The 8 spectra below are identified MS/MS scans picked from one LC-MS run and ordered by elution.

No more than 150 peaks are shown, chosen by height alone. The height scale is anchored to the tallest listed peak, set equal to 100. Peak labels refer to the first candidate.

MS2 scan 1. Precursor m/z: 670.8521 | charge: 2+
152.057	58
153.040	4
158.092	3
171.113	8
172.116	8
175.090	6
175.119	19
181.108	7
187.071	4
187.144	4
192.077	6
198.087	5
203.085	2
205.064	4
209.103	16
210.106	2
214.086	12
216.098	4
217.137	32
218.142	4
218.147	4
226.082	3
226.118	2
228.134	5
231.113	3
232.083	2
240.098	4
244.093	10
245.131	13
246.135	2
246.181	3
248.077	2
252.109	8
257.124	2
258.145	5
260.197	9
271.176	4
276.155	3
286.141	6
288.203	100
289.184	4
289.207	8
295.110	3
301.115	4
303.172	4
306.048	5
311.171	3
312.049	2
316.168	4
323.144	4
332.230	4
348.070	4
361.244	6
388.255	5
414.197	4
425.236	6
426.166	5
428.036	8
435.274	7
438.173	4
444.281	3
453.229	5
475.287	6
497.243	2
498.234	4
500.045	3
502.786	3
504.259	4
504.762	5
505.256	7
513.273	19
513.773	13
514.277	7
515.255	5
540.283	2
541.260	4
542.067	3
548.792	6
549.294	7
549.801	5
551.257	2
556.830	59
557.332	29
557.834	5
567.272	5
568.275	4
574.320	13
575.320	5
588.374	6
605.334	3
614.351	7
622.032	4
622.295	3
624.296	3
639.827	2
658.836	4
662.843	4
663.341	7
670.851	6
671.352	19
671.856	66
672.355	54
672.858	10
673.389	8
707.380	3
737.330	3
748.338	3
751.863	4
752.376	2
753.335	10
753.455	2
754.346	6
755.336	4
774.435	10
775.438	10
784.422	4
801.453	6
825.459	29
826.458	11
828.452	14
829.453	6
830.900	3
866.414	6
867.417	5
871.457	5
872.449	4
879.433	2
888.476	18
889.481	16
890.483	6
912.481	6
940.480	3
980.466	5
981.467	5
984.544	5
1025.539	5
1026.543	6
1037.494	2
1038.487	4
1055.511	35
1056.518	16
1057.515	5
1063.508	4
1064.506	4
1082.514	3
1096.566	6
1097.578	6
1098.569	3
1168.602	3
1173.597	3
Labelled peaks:
217.137	a2
218.142	a2 13C
245.131	b2
246.135	b2 13C
260.197	y2
301.115	int. NGE
316.168	b3
323.144	int. AHN
361.244	y3
414.197	int. NGEI
425.236	a4
438.173	int. HNGE
453.229	b4
475.287	y4
504.762	y9-17^2+
513.273	y9^2+
513.773	y9^2+ 13C
514.277	y9^2+ 13C2
540.283	y10-17^2+
541.260	b10^2+
548.792	y10^2+
549.294	y10^2+ 13C
567.272	b5
568.275	b5 13C
588.374	y5
605.334	y11^2+
624.296	b6
670.851	precursor^2+
753.335	b7
774.435	y7
775.438	y7 13C
866.414	b8
867.417	b8 13C
871.457	y8-17
888.476	y8
889.481	y8 13C
890.483	y8 13C2
980.466	b9
981.467	b9 13C
1025.539	y9
1026.543	y9 13C
1063.508	b10-18
1064.506	b10-18 13C
1096.566	y10
1097.578	y10 13C
Peptide call: MLAHNGEINTLK (prob. 99%)

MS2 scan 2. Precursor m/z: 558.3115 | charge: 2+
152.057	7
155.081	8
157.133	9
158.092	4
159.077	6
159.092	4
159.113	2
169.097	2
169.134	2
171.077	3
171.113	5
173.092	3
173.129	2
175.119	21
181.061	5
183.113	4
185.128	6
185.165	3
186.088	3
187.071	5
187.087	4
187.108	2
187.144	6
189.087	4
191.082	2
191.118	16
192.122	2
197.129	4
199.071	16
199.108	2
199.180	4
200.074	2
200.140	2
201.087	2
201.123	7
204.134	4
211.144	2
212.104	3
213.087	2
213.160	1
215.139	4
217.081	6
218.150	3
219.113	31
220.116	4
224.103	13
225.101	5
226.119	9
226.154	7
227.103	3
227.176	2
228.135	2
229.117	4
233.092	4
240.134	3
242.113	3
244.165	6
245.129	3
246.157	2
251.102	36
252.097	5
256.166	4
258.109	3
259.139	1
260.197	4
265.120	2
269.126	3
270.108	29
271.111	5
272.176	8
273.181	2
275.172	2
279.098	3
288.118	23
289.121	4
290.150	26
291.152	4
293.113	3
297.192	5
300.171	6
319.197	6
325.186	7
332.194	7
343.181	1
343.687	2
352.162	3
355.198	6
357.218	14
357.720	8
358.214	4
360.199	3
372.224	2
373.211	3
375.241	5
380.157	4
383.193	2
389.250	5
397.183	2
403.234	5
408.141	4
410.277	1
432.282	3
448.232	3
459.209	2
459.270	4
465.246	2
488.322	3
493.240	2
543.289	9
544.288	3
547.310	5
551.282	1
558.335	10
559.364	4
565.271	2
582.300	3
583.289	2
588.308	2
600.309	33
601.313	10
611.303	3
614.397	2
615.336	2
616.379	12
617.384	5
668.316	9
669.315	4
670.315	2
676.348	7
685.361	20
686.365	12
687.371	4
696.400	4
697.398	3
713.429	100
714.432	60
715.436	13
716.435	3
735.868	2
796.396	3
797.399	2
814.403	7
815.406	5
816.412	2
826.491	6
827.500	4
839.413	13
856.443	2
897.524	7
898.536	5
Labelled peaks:
187.108	y2-17
191.118	a2
192.122	a2 13C
204.134	y2
219.113	b2
220.116	b2 13C
275.172	y3
290.150	b3
291.152	b3 13C
332.194	y4
375.241	a4
403.234	b4
543.289	y6
544.288	y6 13C
583.289	y7-17
600.309	y7
601.313	y7 13C
Peptide call: FAALLGPNGAGK (prob. 99%)
Likely also present: ESALPGAVLTR, charge 2, m/z 557.32; its peaks: y1 175.119, b2 217.081, b3 288.118, y3 389.250, y4 488.322, y6 616.379, y7 713.429

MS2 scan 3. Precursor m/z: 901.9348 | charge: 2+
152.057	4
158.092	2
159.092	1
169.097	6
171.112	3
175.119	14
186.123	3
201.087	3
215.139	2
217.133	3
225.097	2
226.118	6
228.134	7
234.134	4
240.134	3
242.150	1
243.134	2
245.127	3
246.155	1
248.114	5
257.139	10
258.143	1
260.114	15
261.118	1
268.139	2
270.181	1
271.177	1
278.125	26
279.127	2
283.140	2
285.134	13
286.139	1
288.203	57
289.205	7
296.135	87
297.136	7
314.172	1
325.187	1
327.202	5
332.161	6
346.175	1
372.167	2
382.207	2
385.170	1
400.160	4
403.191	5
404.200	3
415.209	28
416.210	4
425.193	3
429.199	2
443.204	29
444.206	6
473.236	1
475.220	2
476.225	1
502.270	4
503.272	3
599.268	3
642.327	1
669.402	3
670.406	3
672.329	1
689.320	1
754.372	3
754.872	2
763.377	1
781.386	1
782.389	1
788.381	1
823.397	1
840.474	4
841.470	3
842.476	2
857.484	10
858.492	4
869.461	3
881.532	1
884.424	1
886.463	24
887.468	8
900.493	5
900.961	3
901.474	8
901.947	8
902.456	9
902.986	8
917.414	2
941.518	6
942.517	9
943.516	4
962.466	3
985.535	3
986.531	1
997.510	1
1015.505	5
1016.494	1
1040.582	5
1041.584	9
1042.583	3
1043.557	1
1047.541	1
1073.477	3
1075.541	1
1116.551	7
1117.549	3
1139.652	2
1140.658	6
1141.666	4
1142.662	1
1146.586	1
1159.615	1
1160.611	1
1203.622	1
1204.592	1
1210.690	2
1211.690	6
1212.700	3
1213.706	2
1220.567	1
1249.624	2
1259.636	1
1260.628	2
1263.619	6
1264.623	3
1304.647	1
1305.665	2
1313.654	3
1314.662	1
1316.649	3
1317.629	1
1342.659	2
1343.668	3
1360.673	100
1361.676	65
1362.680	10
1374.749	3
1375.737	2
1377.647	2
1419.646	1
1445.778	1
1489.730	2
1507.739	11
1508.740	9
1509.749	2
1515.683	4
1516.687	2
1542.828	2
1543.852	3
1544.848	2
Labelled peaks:
158.092	y1-17
175.119	y1
201.087	int. AE
217.133	int. FP-28
225.097	int. SH
245.127	int. FP
257.139	int. HF-28
258.143	int. HF-28 13C
268.139	a3
271.177	y2-17
278.125	b3-18
279.127	b3-18 13C
285.134	int. HF
286.139	int. HF 13C
288.203	y2
289.205	y2 13C
296.135	b3
297.136	b3 13C
346.175	int. PFT
372.167	int. SHF
385.170	int. EPSA
415.209	a4
416.210	a4 13C
425.193	b4-18
443.204	b4
444.206	b4 13C
475.220	int. PFTE
476.225	int. PFTE 13C
599.268	int. PSAEVD
672.329	y12-17^2+
754.372	y13^2+
754.872	y13^2+ 13C
886.463	y8
887.468	y8 13C
917.414	b8
1015.505	y9
1116.551	y10
1117.549	y10 13C
1263.619	y11
1264.623	y11 13C
1342.659	y12-18
1343.668	y12-18 13C
1360.673	y12
1361.676	y12 13C
1362.680	y12 13C2
1489.730	y13-18
1507.739	y13
1508.740	y13 13C
1509.749	y13 13C2
1515.683	b14
1516.687	b14 13C
Peptide call: ASHFPFTEPSAEVDIR (prob. 99%)

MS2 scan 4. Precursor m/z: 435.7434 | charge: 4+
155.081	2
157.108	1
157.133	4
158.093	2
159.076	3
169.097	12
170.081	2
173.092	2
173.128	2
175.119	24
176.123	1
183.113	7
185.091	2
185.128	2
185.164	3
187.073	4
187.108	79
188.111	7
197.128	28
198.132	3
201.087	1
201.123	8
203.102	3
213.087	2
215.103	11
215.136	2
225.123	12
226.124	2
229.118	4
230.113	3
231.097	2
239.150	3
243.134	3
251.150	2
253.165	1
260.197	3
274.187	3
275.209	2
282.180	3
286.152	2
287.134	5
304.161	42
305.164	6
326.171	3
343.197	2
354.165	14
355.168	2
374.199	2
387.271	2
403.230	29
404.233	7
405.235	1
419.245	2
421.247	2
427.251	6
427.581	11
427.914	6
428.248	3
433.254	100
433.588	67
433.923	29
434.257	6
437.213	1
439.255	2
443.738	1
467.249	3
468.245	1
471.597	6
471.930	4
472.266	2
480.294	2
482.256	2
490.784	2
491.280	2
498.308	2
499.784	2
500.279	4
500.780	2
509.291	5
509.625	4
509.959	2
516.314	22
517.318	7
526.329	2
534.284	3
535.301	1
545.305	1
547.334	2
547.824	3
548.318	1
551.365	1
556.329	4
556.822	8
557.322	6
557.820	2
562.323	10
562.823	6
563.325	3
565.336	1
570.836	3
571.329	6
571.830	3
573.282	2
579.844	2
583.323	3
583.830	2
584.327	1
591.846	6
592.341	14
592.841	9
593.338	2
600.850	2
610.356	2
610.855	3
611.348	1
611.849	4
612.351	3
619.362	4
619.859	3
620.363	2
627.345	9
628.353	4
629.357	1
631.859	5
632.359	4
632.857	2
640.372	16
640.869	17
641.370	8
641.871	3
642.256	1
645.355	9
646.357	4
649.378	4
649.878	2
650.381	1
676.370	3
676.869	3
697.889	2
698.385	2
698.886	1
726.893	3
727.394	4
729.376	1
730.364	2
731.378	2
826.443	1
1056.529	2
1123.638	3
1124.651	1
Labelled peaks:
155.081	int. PG
157.108	y1-18
157.133	int. AL-28
158.093	y1-17
169.097	int. PA
175.119	y1
176.123	y1 13C
185.091	int. DP-28
185.128	int. AL
187.108	a2
188.111	a2 13C
201.123	int. LD-28
213.087	int. DP
215.103	b2
229.118	int. LD
282.180	int. PAL
326.171	int. LDP
374.199	y6^2+
433.254	y11^3+
433.588	y11^3+ 13C
433.923	y11^3+ 13C2
434.257	y11^3+ 13C3
443.738	y7-17^2+
471.597	y12^3+
471.930	y12^3+ 13C
472.266	y12^3+ 13C2
499.784	y8-18^2+
500.279	y8-17^2+
500.780	y8-17^2+ 13C
509.291	y13^3+
509.625	y13^3+ 13C
509.959	y13^3+ 13C2
551.365	int. PALLR
556.329	y9-18^2+
556.822	y9-17^2+
557.322	y9-17^2+ 13C
557.820	y9-17^2+ 13C2
565.336	y9^2+
573.282	int. PGRFD
591.846	y10-18^2+
592.341	y10-17^2+
592.841	y10-17^2+ 13C
593.338	y10-17^2+ 13C2
600.850	y10^2+
640.372	y11-18^2+
640.869	y11-17^2+
641.370	y11-17^2+ 13C
641.871	y11-17^2+ 13C2
649.378	y11^2+
649.878	y11^2+ 13C
650.381	y11^2+ 13C2
697.889	y12-18^2+
698.385	y12-18^2+ 13C
698.886	y12-18^2+ 13C2
729.376	y6-18
730.364	y6-17
Peptide call: DVLDPALLRPGRFDR (prob. 99%)

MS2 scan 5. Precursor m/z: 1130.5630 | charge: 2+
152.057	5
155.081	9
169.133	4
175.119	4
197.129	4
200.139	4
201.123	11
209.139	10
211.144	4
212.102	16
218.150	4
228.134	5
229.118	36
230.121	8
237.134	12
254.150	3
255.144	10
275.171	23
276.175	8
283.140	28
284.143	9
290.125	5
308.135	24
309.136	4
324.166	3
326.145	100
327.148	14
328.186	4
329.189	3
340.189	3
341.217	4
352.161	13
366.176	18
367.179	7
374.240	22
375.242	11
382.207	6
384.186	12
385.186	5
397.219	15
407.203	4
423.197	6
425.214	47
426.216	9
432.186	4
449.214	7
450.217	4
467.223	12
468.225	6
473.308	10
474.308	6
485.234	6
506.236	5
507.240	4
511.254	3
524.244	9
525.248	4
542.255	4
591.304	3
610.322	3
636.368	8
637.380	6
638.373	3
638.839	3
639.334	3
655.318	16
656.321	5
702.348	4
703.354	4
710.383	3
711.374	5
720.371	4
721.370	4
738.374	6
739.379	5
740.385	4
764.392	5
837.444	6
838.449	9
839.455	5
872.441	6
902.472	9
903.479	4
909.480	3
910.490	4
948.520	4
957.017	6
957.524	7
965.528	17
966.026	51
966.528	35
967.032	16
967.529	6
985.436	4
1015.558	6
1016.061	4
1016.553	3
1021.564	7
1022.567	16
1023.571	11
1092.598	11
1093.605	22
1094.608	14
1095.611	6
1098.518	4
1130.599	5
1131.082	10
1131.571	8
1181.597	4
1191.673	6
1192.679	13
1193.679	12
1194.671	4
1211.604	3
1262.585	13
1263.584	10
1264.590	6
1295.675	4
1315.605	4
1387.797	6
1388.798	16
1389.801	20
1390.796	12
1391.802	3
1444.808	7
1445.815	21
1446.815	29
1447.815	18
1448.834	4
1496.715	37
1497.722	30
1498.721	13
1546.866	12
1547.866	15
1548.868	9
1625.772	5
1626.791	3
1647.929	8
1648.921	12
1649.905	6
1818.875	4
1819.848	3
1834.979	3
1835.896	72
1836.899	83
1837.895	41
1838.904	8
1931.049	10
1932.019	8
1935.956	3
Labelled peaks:
175.119	y1
308.135	b3-18
309.136	b3-18 13C
324.166	int. SHV
326.145	b3
327.148	b3 13C
340.189	int. PLE
397.219	a4
407.203	b4-18
425.214	b4
426.216	b4 13C
655.318	y5
656.321	y5 13C
764.392	b7
985.436	y8
1098.518	y9
1211.604	y10
1496.715	y13
1497.722	y13 13C
1498.721	y13 13C2
1625.772	y14
1818.875	y16-17
1835.896	y16
1836.899	y16 13C
1837.895	y16 13C2
1838.904	y16 13C3
Peptide call: TSHVPLEPGMILSNEPGYYR (prob. 90%)

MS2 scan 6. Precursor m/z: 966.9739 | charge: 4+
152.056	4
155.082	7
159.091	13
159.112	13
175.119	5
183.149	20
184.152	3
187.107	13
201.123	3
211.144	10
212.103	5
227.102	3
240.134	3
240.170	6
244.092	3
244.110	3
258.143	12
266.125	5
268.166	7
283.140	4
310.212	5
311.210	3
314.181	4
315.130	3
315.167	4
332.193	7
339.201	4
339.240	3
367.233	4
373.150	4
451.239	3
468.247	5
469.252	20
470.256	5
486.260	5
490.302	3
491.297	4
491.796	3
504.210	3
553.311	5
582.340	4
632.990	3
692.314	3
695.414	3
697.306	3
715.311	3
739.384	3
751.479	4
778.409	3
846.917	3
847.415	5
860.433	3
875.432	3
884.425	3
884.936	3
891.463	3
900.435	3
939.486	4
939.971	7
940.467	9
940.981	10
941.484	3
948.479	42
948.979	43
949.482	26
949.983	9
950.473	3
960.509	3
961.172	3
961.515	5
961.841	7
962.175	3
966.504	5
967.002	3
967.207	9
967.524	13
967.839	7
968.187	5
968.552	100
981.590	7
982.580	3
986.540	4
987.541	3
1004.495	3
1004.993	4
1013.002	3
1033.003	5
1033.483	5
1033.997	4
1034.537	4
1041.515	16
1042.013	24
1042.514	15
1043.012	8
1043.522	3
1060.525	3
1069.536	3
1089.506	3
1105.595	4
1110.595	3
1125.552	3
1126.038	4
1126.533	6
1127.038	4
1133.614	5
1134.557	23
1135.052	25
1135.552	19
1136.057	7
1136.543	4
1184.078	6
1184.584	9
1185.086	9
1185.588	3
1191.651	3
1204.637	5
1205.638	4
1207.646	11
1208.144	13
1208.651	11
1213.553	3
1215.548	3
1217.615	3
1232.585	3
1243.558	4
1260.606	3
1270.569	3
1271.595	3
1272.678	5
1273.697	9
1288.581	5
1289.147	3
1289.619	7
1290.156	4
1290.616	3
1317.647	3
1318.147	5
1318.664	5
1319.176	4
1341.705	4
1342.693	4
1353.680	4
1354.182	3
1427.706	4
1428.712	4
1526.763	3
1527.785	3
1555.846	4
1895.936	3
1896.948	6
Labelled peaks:
155.082	int. GP
159.091	immonium W
159.112	a2
183.149	int. PI-28
184.152	int. PI-28 13C
187.107	b2
211.144	int. PI
227.102	int. EP
240.134	b3-18
244.092	int. DQ
244.110	int. WG
258.143	b3
266.125	int. QH
268.166	int. GPI
310.212	int. PIV
314.181	y3-18
315.130	int. DQA
315.167	y3-17
332.193	y3
339.201	int. AGPI
367.233	int. GPIV
373.150	int. WGE
451.239	y4-18
469.252	y4
470.256	y4 13C
504.210	b5
553.311	int. PIVWG
582.340	y5
695.414	y6
715.311	b8-18
939.486	y17-18^2+
939.971	y17-17^2+
940.467	y17-17^2+ 13C
948.479	y17^2+
948.979	y17^2+ 13C
949.482	y17^2+ 13C2
949.983	y17^2+ 13C3
986.540	y8
987.541	y8 13C
1004.495	y18-17^2+
1004.993	y18-17^2+ 13C
1013.002	y18^2+
1033.003	y19-17^2+
1041.515	y19^2+
1042.013	y19^2+ 13C
1042.514	y19^2+ 13C2
1043.012	y19^2+ 13C3
1089.506	b11
1125.552	y20-18^2+
1126.038	y20-17^2+
1126.533	y20-17^2+ 13C
1127.038	y20-17^2+ 13C2
1133.614	y9
1134.557	y20^2+
1135.052	y20^2+ 13C
1135.552	y20^2+ 13C2
1136.057	y20^2+ 13C3
1184.078	y21^2+
1184.584	y21^2+ 13C
1185.086	y21^2+ 13C2
1185.588	y21^2+ 13C3
1204.637	y10
1205.638	y10 13C
1213.553	b13-18
1270.569	b14-18
1288.581	b14
1289.147	y23^2+
1317.647	y24^2+
1318.147	y24^2+ 13C
1341.705	y11
1526.763	y13
1895.936	y17
1896.948	y17 13C
Peptide call: SVAMDGTALDQAAGPIVWGEPGTNGQHAFYQLIHQGK (prob. 99%)

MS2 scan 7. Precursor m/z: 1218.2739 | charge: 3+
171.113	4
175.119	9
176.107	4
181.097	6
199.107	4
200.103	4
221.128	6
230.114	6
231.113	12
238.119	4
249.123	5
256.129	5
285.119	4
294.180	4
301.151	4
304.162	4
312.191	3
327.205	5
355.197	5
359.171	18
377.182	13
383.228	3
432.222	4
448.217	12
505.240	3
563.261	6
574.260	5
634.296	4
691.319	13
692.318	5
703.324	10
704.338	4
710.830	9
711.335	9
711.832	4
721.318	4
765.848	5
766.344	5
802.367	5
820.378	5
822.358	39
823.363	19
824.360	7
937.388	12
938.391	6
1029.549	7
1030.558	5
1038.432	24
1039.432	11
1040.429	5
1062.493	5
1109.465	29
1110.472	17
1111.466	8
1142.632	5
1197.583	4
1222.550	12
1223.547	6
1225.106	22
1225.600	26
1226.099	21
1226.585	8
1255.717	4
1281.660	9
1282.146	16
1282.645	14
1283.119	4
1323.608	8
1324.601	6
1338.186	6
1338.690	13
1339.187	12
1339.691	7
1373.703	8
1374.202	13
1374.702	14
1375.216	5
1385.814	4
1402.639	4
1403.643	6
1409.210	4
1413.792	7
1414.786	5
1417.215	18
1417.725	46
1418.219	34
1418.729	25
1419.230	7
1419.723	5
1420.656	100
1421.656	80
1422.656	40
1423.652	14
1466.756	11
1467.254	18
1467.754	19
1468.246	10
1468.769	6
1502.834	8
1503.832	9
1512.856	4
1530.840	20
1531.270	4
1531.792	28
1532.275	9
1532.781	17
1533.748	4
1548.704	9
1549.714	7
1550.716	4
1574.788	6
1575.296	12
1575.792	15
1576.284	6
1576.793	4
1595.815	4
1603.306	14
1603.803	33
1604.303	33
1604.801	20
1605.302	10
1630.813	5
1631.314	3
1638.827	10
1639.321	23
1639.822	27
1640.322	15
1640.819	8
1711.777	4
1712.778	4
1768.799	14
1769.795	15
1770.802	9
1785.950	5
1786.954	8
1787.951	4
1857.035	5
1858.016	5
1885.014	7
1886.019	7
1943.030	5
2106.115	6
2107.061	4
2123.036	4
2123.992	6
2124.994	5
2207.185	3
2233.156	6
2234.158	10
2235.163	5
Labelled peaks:
171.113	int. LG
175.119	y1
181.097	int. PT-18
199.107	int. PT
200.103	int. QA
221.128	a2
230.114	int. TQ
231.113	b2-18
238.119	int. PSA-18
249.123	b2
256.129	int. PSA
294.180	int. PTL-18
301.151	int. TQA
304.162	y2
312.191	int. PTL
355.197	int. PSAV
359.171	b3-18
377.182	b3
383.228	int. PTLA
432.222	y3
448.217	b4
505.240	b5
563.261	y4
574.260	b6-18
634.296	y5
691.319	y6
692.318	y6 13C
710.830	y13^2+
711.335	y13^2+ 13C
711.832	y13^2+ 13C2
721.318	b7
765.848	y14-18^2+
766.344	y14-18^2+ 13C
802.367	b8-18
820.378	b8
822.358	y7
823.363	y7 13C
824.360	y7 13C2
937.388	y8
938.391	y8 13C
1038.432	y9
1039.432	y9 13C
1040.429	y9 13C2
1109.465	y10
1110.472	y10 13C
1111.466	y10 13C2
1222.550	y11
1223.547	y11 13C
1225.106	y23^2+
1225.600	y23^2+ 13C
1226.099	y23^2+ 13C2
1323.608	y12
1324.601	y12 13C
1338.186	y25^2+
1338.690	y25^2+ 13C
1339.187	y25^2+ 13C2
1339.691	y25^2+ 13C3
1373.703	y26^2+
1374.202	y26^2+ 13C
1374.702	y26^2+ 13C2
1402.639	y13-18
1403.643	y13-17
1417.215	y27^2+
1417.725	y27^2+ 13C
1418.219	y27^2+ 13C2
1418.729	y27^2+ 13C3
1420.656	y13
1421.656	y13 13C
1422.656	y13 13C2
1423.652	y13 13C3
1466.756	y28^2+
1467.254	y28^2+ 13C
1467.754	y28^2+ 13C2
1468.246	y28^2+ 13C3
1502.834	a15
1503.832	a15 13C
1530.840	b15
1531.270	y29^2+
1548.704	y14
1549.714	y14 13C
1550.716	y14 13C2
1574.788	y30^2+
1575.296	y30^2+ 13C
1575.792	y30^2+ 13C2
1576.284	y30^2+ 13C3
1603.306	y31^2+
1603.803	y31^2+ 13C
1604.303	y31^2+ 13C2
1604.801	y31^2+ 13C3
1638.827	y32^2+
1639.321	y32^2+ 13C
1639.822	y32^2+ 13C2
1640.322	y32^2+ 13C3
1711.777	y15
1712.778	y15 13C
1768.799	y16
1769.795	y16 13C
1770.802	y16 13C2
1785.950	b18
1786.954	b18 13C
1787.951	b18 13C2
1885.014	b19
1886.019	b19 13C
2233.156	b22
2234.158	b22 13C
2235.163	b22 13C2
Peptide call: FTQAGSEVSALLGRIPSAVGYQPTLATDMGAMQER (prob. 99%)

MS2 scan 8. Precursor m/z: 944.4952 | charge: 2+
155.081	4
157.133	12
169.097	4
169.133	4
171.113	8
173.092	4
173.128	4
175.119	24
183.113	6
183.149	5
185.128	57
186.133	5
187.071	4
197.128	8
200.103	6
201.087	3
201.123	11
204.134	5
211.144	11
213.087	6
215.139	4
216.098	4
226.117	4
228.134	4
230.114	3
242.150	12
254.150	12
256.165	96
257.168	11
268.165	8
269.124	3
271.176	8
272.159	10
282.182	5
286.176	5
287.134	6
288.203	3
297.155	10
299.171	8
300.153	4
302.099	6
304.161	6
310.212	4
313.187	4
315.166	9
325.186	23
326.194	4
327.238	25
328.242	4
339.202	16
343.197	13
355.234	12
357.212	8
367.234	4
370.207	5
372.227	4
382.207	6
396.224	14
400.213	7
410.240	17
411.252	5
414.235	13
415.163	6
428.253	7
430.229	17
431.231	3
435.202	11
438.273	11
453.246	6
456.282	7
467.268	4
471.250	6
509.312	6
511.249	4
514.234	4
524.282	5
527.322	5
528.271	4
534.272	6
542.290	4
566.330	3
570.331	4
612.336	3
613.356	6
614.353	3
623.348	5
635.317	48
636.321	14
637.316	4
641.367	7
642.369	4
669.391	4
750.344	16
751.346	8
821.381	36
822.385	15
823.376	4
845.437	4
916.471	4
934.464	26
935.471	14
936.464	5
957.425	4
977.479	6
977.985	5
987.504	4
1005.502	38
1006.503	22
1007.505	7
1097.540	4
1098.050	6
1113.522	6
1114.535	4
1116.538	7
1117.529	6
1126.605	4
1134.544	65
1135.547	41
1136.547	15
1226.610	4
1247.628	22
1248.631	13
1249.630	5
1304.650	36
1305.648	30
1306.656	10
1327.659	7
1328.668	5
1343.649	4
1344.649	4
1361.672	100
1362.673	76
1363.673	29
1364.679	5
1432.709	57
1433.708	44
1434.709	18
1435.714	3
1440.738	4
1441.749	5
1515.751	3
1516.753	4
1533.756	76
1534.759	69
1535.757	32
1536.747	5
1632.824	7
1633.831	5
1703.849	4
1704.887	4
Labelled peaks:
155.081	int. TA-18
157.133	a2
171.113	int. AV
173.092	int. TA
173.128	int. VT-28
175.119	y1
183.113	int. VT-18
185.128	b2
186.133	b2 13C
187.071	int. AD
201.087	int. EA
201.123	int. VT
228.134	int. GGI
230.114	int. TAG
242.150	int. AAV
254.150	int. AVT-18
256.165	b3
257.168	b3 13C
272.159	int. AVT
287.134	y2-17
300.153	int. GIE
304.161	y2
327.238	a4
328.242	a4 13C
343.197	int. AAVT
355.234	b4
435.202	y3
438.273	b5-18
456.282	b5
509.312	b6-18
527.322	b6
534.272	y4
566.330	b7-18
623.348	b8-18
635.317	y5
636.321	y5 13C
641.367	b8
642.369	b8 13C
750.344	y6
751.346	y6 13C
821.381	y7
822.385	y7 13C
934.464	y8
935.471	y8 13C
1005.502	y9
1006.503	y9 13C
1007.505	y9 13C2
1116.538	y10-18
1134.544	y10
1135.547	y10 13C
1136.547	y10 13C2
1247.628	y11
1248.631	y11 13C
1249.630	y11 13C2
1304.650	y12
1305.648	y12 13C
1306.656	y12 13C2
1343.649	y13-18
1344.649	y13-18 13C
1361.672	y13
1362.673	y13 13C
1363.673	y13 13C2
1364.679	y13 13C3
1432.709	y14
1433.708	y14 13C
1434.709	y14 13C2
1435.714	y14 13C3
1515.751	y15-18
1516.753	y15-18 13C
1533.756	y15
1534.759	y15 13C
1535.757	y15 13C2
1632.824	y16
1633.831	y16 13C
1703.849	y17
Peptide call: IAAVTAGGIEALADTVMER (prob. 99%)
Likely also present: AGAVADILQAGGVTYDRISTLGMGENSPIASNLTPEGK, charge 4, m/z 944.23; its peaks: b3 200.103, y2 204.134, b4 299.171, b5 370.207, y4 430.229, y8 845.437, y9 916.471, y11 1126.605

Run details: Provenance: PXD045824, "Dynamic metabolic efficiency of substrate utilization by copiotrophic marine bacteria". The study covers Alteromonas macleodii and Ruegeria pomeroyi DSS-3. The sample: strain: DSS-3; material: cells; medium: glucose + acetate. The proteins had been digested by trypsin. Which instrument? Orbitrap Fusion.